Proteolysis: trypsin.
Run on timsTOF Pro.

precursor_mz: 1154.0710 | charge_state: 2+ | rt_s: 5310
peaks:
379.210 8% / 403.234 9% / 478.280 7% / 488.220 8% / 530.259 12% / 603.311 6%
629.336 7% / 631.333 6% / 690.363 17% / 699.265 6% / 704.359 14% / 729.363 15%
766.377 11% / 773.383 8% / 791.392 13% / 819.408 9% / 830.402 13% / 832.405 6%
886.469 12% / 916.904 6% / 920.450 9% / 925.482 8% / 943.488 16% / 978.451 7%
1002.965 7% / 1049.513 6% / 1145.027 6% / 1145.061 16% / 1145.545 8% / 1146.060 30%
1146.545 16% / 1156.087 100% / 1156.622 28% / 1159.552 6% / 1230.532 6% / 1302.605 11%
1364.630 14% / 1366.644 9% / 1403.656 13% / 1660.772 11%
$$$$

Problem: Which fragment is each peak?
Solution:
403.234,y3
488.220,b4
690.363,y5
729.363,b6
819.408,y6
830.402,b7
920.450,y7
925.482,b8-18
943.488,b8
1049.513,y8
1145.061,p-18^2+
1145.545,b10
1364.630,y11

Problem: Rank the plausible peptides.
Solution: IAEC[Propionamide]LQTISDLETEC[Propionamide]LDLR
Assignment confidence: 0.99

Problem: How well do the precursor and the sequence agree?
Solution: The theoretical value, m/z 1154.0640, yields a relative error of +6.1 ppm.

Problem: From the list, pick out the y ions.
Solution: y3, y5, y6, y7, y8 and y11.